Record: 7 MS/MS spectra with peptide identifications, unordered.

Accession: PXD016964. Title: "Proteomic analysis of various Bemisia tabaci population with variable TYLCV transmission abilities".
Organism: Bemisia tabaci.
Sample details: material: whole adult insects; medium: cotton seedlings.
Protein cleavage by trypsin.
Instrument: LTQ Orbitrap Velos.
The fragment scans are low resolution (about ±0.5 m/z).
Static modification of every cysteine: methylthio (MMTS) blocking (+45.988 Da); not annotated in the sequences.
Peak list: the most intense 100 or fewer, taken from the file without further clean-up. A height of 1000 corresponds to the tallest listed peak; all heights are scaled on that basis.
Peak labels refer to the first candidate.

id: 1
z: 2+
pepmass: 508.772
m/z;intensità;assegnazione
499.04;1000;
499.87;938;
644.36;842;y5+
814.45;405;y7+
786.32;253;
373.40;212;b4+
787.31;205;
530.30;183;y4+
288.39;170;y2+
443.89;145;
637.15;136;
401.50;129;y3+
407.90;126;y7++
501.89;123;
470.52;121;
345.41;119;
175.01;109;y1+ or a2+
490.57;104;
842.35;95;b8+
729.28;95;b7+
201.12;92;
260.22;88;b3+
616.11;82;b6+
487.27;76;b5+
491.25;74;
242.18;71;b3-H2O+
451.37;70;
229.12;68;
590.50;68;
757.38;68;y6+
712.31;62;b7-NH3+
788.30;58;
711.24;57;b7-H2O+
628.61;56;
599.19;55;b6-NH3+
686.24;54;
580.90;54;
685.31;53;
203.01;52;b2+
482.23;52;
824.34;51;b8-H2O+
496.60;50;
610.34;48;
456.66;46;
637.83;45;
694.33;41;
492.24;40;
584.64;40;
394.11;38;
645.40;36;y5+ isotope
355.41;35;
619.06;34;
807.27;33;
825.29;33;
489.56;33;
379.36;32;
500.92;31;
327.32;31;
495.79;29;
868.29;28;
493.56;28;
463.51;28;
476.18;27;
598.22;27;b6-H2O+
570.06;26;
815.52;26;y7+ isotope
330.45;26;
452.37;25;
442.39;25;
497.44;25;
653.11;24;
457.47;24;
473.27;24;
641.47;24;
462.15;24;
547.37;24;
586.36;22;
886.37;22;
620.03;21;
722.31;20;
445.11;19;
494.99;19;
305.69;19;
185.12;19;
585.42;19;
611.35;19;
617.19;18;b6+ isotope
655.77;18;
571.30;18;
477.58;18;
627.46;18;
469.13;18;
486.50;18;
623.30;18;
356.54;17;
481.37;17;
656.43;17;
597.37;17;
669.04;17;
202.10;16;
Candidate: DSGLNEILR
Confidence in the match: 99%
Cleavages seen: 7 of 8
Source protein: K Homology domain-containing protein (BEMITA_LOCUS978, A0A9P0EW62)

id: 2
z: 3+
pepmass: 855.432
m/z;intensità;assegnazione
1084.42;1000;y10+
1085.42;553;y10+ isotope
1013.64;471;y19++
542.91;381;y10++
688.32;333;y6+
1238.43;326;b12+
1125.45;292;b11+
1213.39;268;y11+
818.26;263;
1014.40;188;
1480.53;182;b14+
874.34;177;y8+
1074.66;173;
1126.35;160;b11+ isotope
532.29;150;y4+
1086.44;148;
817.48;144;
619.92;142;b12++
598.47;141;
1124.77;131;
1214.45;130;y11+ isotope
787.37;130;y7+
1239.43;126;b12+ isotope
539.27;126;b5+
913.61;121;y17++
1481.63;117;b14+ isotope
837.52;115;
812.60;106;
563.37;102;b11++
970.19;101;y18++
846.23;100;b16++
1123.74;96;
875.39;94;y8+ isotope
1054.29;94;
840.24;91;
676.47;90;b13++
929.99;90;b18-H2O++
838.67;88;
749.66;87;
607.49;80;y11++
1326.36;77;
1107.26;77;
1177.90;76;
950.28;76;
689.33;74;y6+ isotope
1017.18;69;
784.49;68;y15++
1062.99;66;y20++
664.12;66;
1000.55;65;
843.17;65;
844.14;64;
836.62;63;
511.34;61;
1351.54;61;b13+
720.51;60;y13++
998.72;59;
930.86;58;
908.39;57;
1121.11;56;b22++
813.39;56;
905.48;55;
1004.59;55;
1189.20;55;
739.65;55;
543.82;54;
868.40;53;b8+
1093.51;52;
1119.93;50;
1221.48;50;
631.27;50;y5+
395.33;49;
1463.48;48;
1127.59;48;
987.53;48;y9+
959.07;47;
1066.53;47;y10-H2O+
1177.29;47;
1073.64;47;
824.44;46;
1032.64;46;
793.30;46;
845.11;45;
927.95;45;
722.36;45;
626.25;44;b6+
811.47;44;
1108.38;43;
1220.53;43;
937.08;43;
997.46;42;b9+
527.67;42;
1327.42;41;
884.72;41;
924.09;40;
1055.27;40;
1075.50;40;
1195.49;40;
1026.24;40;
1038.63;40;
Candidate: LPDNVSLEEGALLEPLSVGVHACR
Confidence in the match: 99%
Cleavages seen: 17 of 23
Source protein: Sorbitol dehydrogenase (BEMITA_LOCUS7725, A0A9P0AB85)

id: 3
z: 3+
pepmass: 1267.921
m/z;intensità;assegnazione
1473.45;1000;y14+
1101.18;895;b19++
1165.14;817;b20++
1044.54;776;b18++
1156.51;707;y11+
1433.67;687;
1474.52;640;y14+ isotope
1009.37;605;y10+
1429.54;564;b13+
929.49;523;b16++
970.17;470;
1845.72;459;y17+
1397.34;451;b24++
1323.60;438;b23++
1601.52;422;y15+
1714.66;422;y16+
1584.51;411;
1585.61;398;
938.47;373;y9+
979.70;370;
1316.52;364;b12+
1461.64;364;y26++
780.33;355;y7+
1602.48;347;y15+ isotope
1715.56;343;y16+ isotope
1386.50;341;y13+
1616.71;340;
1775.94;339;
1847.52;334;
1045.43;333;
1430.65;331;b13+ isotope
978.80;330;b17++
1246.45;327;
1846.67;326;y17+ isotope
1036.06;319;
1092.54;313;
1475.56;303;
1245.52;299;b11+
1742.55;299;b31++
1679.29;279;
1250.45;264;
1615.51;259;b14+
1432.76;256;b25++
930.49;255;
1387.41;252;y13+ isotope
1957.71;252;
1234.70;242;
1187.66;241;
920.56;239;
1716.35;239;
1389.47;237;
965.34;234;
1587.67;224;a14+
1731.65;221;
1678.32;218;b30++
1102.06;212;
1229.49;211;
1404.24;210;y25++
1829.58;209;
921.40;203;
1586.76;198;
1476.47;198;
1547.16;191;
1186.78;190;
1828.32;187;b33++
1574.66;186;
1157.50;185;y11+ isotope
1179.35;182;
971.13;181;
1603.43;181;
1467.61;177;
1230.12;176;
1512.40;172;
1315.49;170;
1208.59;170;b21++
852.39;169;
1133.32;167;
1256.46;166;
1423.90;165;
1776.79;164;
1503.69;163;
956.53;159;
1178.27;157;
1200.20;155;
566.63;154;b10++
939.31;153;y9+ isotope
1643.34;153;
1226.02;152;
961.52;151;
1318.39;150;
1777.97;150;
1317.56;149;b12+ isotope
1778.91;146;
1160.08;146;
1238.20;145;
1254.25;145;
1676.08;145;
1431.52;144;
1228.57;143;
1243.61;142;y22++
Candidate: DHTVEEGLNHIALWNQVMLQSDDFASACLAQATK
Confidence in the match: 99%
Cleavages seen: 20 of 33
Source protein: Delta(3,5)-Delta(2,4)-dienoyl-CoA isomerase, mitochondrial (BEMITA_LOCUS1599, A0A9P0EWG1)

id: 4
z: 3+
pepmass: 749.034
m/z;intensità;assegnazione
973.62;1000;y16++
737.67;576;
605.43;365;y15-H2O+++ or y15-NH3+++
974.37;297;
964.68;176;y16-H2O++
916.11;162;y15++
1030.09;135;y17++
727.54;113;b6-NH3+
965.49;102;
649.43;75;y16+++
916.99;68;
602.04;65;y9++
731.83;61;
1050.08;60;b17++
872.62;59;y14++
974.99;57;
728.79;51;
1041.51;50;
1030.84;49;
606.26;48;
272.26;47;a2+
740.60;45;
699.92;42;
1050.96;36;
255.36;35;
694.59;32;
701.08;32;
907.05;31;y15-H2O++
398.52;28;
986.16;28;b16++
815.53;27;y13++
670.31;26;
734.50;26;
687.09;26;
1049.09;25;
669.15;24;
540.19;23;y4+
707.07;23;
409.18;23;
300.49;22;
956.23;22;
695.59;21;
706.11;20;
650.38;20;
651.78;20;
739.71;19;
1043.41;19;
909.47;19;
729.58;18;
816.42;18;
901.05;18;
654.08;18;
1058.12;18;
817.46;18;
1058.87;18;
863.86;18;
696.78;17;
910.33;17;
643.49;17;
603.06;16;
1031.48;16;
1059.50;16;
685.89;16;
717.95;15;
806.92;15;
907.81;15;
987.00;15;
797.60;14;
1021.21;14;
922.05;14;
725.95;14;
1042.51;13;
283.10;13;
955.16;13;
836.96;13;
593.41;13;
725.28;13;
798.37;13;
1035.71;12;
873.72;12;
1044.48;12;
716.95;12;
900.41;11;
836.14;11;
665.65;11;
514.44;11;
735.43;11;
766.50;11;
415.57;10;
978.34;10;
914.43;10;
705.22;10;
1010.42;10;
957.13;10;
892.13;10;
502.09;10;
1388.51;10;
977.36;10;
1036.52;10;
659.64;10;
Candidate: WLDSNQLADKEEFEHKQK
Confidence in the match: 99%
Cleavages seen: 9 of 17
Source protein: Heat shock 70 kDa protein cognate 4 (hsp70, Q45XA6)

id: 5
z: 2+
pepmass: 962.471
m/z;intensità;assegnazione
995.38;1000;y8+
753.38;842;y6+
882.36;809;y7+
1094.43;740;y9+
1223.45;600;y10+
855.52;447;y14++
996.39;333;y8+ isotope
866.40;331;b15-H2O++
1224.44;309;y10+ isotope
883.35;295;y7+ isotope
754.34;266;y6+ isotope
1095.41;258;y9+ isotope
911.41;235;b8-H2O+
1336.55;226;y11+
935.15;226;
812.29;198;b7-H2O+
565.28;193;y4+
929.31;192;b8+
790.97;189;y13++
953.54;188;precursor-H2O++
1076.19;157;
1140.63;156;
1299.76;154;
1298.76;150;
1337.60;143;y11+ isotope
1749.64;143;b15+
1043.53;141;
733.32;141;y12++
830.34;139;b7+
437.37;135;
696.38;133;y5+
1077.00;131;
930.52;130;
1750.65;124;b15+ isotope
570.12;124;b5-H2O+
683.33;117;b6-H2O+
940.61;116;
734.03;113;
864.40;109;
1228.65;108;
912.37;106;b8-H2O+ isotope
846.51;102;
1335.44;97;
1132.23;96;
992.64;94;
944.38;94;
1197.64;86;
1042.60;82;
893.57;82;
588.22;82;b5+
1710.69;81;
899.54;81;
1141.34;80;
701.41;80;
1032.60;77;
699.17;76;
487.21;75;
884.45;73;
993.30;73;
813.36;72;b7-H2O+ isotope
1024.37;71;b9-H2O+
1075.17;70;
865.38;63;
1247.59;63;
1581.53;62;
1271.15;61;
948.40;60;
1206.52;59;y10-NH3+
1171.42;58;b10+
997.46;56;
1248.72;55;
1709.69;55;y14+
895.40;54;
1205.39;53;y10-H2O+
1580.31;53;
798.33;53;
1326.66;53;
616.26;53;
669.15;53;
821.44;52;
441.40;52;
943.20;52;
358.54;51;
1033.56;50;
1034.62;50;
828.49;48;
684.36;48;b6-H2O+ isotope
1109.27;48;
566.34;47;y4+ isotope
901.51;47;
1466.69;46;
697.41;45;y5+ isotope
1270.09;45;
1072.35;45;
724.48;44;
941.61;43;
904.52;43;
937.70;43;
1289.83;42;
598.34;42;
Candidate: TLEDELEVIEGMKFDR
Confidence in the match: 99%
Cleavages seen: 12 of 15
Source protein: Heat shock protein 60 (BEMITA_LOCUS8461, A0A7S5HG04)

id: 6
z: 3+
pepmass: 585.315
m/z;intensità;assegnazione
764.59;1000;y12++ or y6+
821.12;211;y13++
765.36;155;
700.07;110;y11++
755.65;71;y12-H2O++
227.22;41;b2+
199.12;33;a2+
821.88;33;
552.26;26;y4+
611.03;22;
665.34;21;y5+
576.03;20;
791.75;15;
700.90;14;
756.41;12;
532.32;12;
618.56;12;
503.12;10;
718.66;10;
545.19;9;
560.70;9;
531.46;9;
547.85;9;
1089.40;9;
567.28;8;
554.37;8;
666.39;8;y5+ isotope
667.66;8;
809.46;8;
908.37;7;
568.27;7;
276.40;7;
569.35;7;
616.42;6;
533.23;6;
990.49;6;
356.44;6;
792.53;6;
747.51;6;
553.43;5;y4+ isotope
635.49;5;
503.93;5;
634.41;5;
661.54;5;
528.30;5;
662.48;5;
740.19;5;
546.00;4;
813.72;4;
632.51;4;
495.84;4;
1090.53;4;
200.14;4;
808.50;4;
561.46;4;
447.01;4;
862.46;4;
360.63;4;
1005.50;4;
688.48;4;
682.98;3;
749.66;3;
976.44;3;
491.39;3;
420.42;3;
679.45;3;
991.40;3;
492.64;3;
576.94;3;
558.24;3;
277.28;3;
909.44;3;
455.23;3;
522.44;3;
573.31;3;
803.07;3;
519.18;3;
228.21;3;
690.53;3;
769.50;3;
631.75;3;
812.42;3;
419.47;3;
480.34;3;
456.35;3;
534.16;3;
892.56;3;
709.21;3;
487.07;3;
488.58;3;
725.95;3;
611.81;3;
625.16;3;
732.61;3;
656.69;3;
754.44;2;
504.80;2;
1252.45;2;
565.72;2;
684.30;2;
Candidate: ILEYDIDKVIFEEK
Confidence in the match: 99%
Cleavages seen: 5 of 13
Source protein: PABS domain-containing protein (BEMITA_LOCUS11281, A0A9P0F7W4)

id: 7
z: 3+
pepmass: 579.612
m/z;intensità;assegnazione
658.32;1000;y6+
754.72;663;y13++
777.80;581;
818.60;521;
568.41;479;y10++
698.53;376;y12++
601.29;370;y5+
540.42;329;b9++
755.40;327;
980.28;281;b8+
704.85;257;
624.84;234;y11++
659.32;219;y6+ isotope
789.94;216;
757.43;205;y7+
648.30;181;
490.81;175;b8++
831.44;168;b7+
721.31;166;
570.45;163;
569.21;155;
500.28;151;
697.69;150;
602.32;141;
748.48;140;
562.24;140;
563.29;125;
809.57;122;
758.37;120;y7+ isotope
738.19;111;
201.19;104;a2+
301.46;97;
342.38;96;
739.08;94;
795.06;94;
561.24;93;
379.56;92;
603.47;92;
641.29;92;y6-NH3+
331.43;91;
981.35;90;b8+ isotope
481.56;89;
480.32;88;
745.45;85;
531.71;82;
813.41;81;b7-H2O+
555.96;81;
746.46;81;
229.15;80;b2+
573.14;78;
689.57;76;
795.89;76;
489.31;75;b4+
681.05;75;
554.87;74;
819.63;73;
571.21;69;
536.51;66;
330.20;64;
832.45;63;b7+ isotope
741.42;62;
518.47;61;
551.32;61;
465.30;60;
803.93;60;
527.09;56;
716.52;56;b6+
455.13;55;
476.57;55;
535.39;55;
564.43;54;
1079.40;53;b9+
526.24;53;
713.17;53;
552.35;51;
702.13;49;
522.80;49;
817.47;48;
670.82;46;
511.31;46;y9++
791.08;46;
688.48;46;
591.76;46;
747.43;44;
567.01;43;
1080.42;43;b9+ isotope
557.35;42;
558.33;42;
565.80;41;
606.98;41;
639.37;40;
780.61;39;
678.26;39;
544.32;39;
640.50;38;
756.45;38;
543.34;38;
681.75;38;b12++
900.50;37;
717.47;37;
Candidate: DILFLNDCVGPEVEK
Confidence in the match: 99%
Cleavages seen: 10 of 14
Source protein: Phosphoglycerate kinase (BEMITA_LOCUS3246, A0A7S5HFZ0)